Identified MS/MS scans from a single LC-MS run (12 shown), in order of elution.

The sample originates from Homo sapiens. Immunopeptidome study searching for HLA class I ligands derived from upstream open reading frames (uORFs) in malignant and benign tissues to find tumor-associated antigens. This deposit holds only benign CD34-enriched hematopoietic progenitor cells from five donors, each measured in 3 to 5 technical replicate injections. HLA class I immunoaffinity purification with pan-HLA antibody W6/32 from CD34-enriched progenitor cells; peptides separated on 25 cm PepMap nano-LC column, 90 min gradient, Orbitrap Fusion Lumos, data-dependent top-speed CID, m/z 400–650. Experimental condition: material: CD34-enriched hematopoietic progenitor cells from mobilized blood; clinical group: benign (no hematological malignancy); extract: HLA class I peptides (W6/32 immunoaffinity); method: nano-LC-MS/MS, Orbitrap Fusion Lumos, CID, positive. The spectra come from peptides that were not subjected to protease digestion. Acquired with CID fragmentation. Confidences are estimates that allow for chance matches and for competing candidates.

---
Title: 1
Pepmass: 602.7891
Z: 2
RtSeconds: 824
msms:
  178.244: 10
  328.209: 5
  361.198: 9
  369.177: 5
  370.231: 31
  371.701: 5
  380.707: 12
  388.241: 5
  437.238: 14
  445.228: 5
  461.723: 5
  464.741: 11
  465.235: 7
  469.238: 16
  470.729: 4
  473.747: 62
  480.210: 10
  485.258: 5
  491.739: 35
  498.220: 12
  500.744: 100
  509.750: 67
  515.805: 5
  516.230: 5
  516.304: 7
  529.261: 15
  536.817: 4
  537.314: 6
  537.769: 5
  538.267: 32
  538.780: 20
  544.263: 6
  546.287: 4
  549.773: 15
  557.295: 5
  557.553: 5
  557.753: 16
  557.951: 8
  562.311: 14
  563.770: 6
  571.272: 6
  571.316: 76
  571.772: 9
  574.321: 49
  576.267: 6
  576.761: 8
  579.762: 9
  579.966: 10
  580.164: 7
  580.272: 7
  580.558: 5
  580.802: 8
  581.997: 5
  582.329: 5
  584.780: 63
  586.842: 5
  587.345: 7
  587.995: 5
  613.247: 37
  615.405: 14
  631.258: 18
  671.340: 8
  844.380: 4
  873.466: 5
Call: EEKEDGRRW
ID confidence: very strong
Other contenders: n/a
PTMs: none
Monoisotopic mass: 1203.5632 Da
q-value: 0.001
Source protein: BCL2/adenovirus E1B 19 kDa protein-interacting protein 2 (BNIP2, Q12982)
Species: Homo sapiens
Observed mass: 1203.564 Da
Marked peaks: 500.744 -> b8²⁺; 473.747 -> y7²⁺; 574.321 -> y4; 613.247 -> b5-H2O; 491.739 -> b8-H2O²⁺; 538.267 -> y8²⁺; 370.231 -> int. GRR; 631.258 -> b5; 529.261 -> y8-H2O²⁺; 498.220 -> b4-H2O; 464.741 -> y7-H2O²⁺; 361.198 -> y2; 671.340 -> y5-H2O; 465.235 -> y7-NH3²⁺; 369.177 -> b3-H2O; 485.258 -> int. DGRR; 557.295 -> y4-NH3; 516.230 -> b4; 844.380 -> b7

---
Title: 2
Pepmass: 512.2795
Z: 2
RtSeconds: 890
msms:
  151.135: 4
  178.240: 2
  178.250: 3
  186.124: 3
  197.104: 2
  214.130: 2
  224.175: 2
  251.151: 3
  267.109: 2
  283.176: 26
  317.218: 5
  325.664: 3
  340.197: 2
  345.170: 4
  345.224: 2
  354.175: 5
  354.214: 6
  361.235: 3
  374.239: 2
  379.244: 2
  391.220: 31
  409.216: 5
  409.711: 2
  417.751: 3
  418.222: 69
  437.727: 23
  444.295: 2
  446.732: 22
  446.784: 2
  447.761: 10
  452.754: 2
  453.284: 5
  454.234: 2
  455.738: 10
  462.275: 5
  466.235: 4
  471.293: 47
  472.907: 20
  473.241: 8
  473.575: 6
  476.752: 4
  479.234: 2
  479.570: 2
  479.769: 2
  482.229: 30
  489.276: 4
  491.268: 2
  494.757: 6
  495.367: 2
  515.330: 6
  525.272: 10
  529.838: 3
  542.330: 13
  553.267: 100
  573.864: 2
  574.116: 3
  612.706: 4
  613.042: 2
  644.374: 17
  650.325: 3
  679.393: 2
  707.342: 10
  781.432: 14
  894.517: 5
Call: GRMHAPGKGL
ID confidence: very strong
Other contenders: n/a
PTMs: none
Monoisotopic mass: 1022.5444 Da
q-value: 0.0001
Source protein: Small ribosomal subunit protein uS15 (RPS13, P62277)
Species: Homo sapiens
Observed mass: 1022.544 Da
Marked peaks: 553.267 -> b5; 418.222 -> b8²⁺; 471.293 -> y5; 482.229 -> b4; 283.176 -> int. PGK; 437.727 -> b9-H2O²⁺; 446.732 -> b9²⁺; 542.330 -> y6; 707.342 -> b7; 525.272 -> a5; 354.214 -> int. APGK; 317.218 -> y3; 409.216 -> b8-H2O²⁺; 354.175 -> b7²⁺; 345.170 -> b3; 186.124 -> int. GK; 325.664 -> b6²⁺; 650.325 -> b6; 340.197 -> y7²⁺; 214.130 -> b2; 679.393 -> y7; 374.239 -> y4; 454.234 -> a4; 409.711 -> b8-NH3²⁺; 197.104 -> b2-NH3

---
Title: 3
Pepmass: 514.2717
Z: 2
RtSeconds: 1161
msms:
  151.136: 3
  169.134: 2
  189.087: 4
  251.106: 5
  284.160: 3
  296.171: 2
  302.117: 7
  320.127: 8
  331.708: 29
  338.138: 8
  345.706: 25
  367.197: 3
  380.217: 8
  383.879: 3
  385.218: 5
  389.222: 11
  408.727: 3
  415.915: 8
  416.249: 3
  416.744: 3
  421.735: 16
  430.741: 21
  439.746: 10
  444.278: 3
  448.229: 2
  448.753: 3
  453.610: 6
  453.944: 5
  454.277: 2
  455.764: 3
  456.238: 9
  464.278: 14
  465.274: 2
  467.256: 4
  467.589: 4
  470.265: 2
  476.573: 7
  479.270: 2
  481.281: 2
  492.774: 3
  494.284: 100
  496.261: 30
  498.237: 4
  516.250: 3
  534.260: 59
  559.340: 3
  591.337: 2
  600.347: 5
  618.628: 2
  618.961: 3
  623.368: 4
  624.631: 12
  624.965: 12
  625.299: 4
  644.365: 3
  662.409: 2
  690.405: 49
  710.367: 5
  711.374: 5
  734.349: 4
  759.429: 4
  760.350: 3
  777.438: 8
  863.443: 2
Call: SRIHPVSTM
ID confidence: very strong
Other contenders: n/a
PTMs: none
Monoisotopic mass: 1026.5280 Da
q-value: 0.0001
Source protein: L-lactate dehydrogenase B chain (LDHB, P07195)
Species: Homo sapiens
Observed mass: 1026.529 Da
Marked peaks: 494.284 -> b4; 534.260 -> y5; 690.405 -> b6; 345.706 -> b6²⁺; 430.741 -> b8-H2O²⁺; 389.222 -> b7²⁺; 439.746 -> b8²⁺; 380.217 -> b7-H2O²⁺; 777.438 -> b7; 338.138 -> y3; 320.127 -> y3-H2O; 251.106 -> y2; 759.429 -> b7-H2O; 189.087 -> int. ST; 284.160 -> int. PVS; 516.250 -> y5-H2O; 296.171 -> b5²⁺; 591.337 -> b5; 662.409 -> a6

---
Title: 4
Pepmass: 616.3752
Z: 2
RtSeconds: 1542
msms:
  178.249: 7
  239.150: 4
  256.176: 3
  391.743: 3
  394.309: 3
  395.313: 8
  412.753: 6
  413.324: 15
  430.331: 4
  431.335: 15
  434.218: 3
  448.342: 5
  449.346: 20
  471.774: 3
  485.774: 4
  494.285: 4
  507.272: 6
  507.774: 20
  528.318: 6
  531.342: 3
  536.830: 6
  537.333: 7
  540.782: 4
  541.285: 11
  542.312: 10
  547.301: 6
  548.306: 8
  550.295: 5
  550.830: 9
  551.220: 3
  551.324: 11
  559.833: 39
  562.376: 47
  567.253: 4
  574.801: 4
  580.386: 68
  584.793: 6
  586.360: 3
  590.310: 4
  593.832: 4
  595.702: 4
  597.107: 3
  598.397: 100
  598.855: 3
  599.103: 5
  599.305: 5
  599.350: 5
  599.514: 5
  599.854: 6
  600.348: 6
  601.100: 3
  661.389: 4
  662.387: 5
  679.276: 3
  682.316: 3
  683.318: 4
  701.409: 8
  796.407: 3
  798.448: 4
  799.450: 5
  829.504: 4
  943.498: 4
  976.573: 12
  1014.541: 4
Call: VRFKHRYLL
ID confidence: strong
Other contenders: n/a
PTMs: none
Monoisotopic mass: 1230.7349 Da
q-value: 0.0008
Source protein: Ribonuclease P/MRP protein subunit POP5 (POP5, Q969H6)
Species: Homo sapiens
Observed mass: 1230.736 Da
Marked peaks: 976.573 -> y7; 542.312 -> b8-NH3²⁺; 550.830 -> b8²⁺; 701.409 -> y5; 412.753 -> b6²⁺; 829.504 -> y6; 494.285 -> b7²⁺; 239.150 -> b2-NH3; 485.774 -> b7-NH3²⁺; 531.342 -> b4; 256.176 -> b2

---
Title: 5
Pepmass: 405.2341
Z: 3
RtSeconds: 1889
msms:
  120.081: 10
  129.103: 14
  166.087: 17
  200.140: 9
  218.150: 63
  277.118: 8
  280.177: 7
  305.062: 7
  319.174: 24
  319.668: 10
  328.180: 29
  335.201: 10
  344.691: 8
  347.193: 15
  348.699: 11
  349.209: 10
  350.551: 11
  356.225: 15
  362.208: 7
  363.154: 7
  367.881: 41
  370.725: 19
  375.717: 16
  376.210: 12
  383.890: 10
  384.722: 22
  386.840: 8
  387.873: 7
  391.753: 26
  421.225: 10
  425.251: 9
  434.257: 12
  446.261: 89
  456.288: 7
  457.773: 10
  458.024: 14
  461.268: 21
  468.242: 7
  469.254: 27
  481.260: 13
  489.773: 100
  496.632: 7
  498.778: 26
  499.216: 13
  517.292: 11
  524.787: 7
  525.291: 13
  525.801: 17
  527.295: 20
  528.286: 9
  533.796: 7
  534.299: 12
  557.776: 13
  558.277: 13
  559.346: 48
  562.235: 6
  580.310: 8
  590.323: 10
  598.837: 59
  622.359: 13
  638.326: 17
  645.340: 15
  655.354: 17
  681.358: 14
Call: QRLEQLVEAK
ID confidence: very strong
Other contenders: n/a
PTMs: none
Monoisotopic mass: 1212.6826 Da
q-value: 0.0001
Source protein: Ras association domain-containing protein 4 (RASSF4, Q9H2L5)
Species: Homo sapiens
Observed mass: 1212.680 Da
Marked peaks: 489.773 -> b8-H2O²⁺; 446.261 -> y4; 218.150 -> y2; 559.346 -> y5; 328.180 -> b5²⁺; 498.778 -> b8²⁺; 319.174 -> b5-H2O²⁺; 384.722 -> b6²⁺; 527.295 -> b4; 638.326 -> b5-NH3; 655.354 -> b5; 375.717 -> b6-H2O²⁺; 347.193 -> y3; 129.103 -> y1-H2O; 525.291 -> b9-H2O²⁺; 534.299 -> b9²⁺; 376.210 -> b6-NH3²⁺; 434.257 -> b7²⁺; 335.201 -> y6-H2O²⁺; 319.668 -> b5-NH3²⁺; 200.140 -> y2-H2O; 425.251 -> b7-H2O²⁺; 280.177 -> y5²⁺

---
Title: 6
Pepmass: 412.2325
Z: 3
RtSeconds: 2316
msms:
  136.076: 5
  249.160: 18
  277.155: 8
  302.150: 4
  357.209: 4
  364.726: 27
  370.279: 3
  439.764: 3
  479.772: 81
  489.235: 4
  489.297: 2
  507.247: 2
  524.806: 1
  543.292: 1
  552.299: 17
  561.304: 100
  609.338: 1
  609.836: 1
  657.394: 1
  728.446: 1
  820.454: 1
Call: IYTEAKKVPW
ID confidence: strong
Other contenders: n/a
PTMs: none
Monoisotopic mass: 1233.6758 Da
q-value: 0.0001
Source protein: Histone H1.10 (H1-10, Q92522)
Species: Homo sapiens
Observed mass: 1233.676 Da
Marked peaks: 561.304 -> y9²⁺; 479.772 -> y8²⁺; 364.726 -> y6²⁺; 249.160 -> a2; 552.299 -> y9-H2O²⁺; 277.155 -> b2; 136.076 -> Y immonium; 489.235 -> b4-H2O; 302.150 -> y2; 507.247 -> b4; 728.446 -> y6

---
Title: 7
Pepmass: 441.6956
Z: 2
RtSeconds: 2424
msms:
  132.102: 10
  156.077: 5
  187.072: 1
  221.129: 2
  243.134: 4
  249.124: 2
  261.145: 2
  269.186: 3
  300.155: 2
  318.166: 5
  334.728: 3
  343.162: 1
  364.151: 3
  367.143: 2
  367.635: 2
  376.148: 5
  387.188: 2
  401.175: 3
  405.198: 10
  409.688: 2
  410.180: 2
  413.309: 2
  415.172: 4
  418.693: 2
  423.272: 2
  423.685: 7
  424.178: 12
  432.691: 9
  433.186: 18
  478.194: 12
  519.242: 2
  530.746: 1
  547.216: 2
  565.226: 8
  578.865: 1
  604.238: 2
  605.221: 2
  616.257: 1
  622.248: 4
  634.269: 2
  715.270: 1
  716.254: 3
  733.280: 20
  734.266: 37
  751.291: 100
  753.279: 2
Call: TFDNSGEL
ID confidence: very strong
Other contenders: n/a
PTMs: none
Monoisotopic mass: 881.3767 Da
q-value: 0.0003
Source protein: Endonuclease domain-containing 1 protein (ENDOD1, O94919)
Species: Homo sapiens
Observed mass: 881.377 Da
Marked peaks: 751.291 -> b7; 734.266 -> b7-NH3; 733.280 -> b7-H2O; 433.186 -> precursor-NH3²⁺; 478.194 -> b4; 132.102 -> y1; 405.198 -> y4; 432.691 -> precursor-H2O²⁺; 565.226 -> b5; 318.166 -> y3; 243.134 -> y2-H2O; 622.248 -> b6; 364.151 -> b3; 519.242 -> y5; 604.238 -> b6-H2O; 605.221 -> b6-NH3; 634.269 -> y6; 300.155 -> y3-H2O; 221.129 -> a2; 249.124 -> b2; 387.188 -> y4-H2O; 261.145 -> y2; 547.216 -> b5-H2O; 187.072 -> int. GE; 616.257 -> y6-H2O

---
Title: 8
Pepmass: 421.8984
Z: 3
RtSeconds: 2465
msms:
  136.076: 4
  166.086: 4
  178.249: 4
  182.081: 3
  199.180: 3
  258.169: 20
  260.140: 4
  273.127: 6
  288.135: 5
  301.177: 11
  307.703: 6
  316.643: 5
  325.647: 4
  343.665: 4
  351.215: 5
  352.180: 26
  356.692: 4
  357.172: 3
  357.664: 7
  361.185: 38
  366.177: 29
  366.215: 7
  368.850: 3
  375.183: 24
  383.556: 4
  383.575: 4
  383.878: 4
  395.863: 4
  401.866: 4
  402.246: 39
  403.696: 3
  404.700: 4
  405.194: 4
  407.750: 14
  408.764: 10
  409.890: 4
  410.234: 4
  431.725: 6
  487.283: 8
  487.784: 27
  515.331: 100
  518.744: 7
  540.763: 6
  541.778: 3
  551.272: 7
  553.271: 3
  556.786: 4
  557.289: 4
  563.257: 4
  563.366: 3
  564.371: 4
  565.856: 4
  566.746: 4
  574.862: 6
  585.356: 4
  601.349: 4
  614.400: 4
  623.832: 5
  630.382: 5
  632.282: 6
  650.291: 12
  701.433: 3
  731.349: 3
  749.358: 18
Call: QRYDSVINRL
ID confidence: strong
Other contenders: n/a
PTMs: none
Monoisotopic mass: 1262.6731 Da
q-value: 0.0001
Source protein: Pre-mRNA cleavage complex 2 protein Pcf11 (PCF11, O94913)
Species: Homo sapiens
Observed mass: 1262.673 Da
Marked peaks: 515.331 -> y4; 402.246 -> y3; 366.177 -> b6-H2O²⁺; 375.183 -> b6²⁺; 258.169 -> y4²⁺; 749.358 -> b6; 650.291 -> b5; 632.282 -> b5-H2O; 307.703 -> y5²⁺; 431.725 -> b7²⁺; 273.127 -> b4-H2O²⁺; 351.215 -> y6²⁺; 316.643 -> b5-H2O²⁺; 563.257 -> b4; 614.400 -> y5; 136.076 -> Y immonium; 325.647 -> b5²⁺; 731.349 -> b6-H2O; 701.433 -> y6

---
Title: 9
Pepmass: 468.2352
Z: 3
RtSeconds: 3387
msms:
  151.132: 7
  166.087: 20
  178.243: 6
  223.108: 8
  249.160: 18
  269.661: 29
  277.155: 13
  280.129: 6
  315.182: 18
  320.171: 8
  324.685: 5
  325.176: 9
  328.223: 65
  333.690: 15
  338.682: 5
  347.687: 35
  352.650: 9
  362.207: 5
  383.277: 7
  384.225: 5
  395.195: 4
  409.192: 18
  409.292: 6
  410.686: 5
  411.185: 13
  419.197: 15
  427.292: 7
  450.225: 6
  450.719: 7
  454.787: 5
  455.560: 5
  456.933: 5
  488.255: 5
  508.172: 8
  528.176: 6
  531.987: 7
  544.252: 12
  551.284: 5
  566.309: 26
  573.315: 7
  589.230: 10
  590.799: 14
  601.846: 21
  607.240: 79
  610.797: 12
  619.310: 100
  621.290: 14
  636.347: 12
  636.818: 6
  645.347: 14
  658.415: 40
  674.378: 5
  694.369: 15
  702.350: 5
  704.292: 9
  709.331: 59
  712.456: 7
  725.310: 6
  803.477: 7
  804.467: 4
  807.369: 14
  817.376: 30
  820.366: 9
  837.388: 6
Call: YRFVQGKDWGF
ID confidence: very strong
Other contenders: n/a
PTMs: none
Monoisotopic mass: 1401.6830 Da
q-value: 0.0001
Observed mass: 1401.684 Da
Marked peaks: 619.310 -> b10²⁺; 709.331 -> y6; 347.687 -> b5²⁺; 566.309 -> b4; 166.087 -> y1; 409.192 -> y3; 694.369 -> b5; 419.197 -> y7²⁺; 590.799 -> b9²⁺; 610.797 -> b10-NH3²⁺; 820.366 -> y7-NH3; 320.171 -> b2; 223.108 -> y2; 837.388 -> y7; 410.686 -> y7-NH3²⁺; 338.682 -> b5-H2O²⁺
Probable second peptide in the scan: SM[Oxidation]SADVPLV/2 at m/z 467.73, with 328.223 -> y3; 427.292 -> y4; 508.172 -> b5; 607.240 -> b6; 704.292 -> b7; 817.376 -> b8

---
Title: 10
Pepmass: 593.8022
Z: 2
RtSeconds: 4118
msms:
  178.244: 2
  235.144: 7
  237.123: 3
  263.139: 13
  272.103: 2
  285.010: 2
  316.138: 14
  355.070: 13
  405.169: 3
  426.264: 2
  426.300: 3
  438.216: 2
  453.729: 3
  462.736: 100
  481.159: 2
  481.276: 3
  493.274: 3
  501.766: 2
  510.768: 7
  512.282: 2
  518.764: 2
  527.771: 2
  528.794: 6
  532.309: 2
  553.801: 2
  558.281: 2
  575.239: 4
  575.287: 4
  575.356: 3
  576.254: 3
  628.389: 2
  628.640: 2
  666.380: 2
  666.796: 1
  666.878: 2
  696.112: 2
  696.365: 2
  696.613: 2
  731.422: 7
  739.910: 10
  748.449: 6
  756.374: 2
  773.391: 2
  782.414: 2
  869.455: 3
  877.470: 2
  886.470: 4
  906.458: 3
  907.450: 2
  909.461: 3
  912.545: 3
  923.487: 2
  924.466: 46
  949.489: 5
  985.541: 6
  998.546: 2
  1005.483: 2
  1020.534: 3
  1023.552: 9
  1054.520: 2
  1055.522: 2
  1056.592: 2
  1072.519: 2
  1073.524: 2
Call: VYPASKMFPF
ID confidence: strong
Other contenders: n/a
PTMs: none
Monoisotopic mass: 1185.5893 Da
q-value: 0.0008
Source protein: Cytoskeleton-associated protein 5 (CKAP5, Q14008)
Species: Homo sapiens
Observed mass: 1185.590 Da
Marked peaks: 462.736 -> b8²⁺; 924.466 -> b8; 263.139 -> b2; 235.144 -> a2; 906.458 -> b8-H2O; 453.729 -> b8-H2O²⁺; 756.374 -> y6; 907.450 -> b8-NH3

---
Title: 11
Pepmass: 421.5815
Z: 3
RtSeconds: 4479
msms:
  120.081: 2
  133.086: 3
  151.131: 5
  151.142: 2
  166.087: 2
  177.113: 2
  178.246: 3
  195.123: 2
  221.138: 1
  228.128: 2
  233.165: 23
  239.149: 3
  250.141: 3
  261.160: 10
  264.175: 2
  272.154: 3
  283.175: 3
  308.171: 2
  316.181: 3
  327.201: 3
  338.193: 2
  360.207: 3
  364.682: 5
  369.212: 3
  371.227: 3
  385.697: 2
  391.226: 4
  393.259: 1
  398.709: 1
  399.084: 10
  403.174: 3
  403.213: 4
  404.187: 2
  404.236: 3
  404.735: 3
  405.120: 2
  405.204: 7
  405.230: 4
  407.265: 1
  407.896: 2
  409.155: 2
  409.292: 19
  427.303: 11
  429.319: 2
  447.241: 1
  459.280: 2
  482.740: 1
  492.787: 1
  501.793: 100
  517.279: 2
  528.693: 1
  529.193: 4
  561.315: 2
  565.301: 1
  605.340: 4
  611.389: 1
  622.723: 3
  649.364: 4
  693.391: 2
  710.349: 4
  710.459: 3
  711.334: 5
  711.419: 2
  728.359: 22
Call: FIPKFITHLF
ID confidence: strong
Other contenders: n/a
PTMs: none
Monoisotopic mass: 1261.7223 Da
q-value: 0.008
Source protein: Vacuolar protein sorting-associated protein 53 homolog (VPS53, Q5VIR6)
Species: Homo sapiens
Observed mass: 1261.723 Da
Marked peaks: 501.793 -> y8²⁺; 233.165 -> a2; 261.160 -> b2; 517.279 -> y4; 120.081 -> F immonium; 166.087 -> y1; 492.787 -> b8²⁺

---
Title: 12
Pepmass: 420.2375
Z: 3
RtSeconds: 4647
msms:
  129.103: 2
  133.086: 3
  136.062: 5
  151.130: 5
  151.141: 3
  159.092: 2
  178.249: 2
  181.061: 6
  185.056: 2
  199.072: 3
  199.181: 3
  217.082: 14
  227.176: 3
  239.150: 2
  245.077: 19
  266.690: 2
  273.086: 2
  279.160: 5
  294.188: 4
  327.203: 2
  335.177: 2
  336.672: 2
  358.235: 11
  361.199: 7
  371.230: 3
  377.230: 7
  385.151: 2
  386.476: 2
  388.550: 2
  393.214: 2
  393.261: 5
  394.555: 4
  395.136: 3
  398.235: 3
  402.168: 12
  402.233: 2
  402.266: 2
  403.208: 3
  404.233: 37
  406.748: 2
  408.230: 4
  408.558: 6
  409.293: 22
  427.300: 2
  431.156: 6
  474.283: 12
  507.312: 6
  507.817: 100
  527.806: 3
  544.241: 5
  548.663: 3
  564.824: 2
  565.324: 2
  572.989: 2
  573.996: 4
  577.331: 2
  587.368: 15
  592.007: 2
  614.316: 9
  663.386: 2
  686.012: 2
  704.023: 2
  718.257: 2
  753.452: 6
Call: DEWIKILRW
ID confidence: very strong
Other contenders: n/a
PTMs: none
Monoisotopic mass: 1257.6870 Da
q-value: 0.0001
Source protein: Dual adapter for phosphotyrosine and 3-phosphotyrosine and 3-phosphoinositide (DAPP1, Q9UN19)
Species: Homo sapiens
Observed mass: 1257.691 Da
Marked peaks: 507.817 -> y7²⁺; 245.077 -> b2; 587.368 -> y4; 217.082 -> a2; 474.283 -> y3; 358.235 -> y5²⁺; 361.199 -> y2; 431.156 -> b3; 544.241 -> b4; 294.188 -> y4²⁺; 199.181 -> int. IL-CO; 527.806 -> b8²⁺; 227.176 -> int. IL; 336.672 -> b5²⁺; 159.092 -> W immonium; 393.214 -> b6²⁺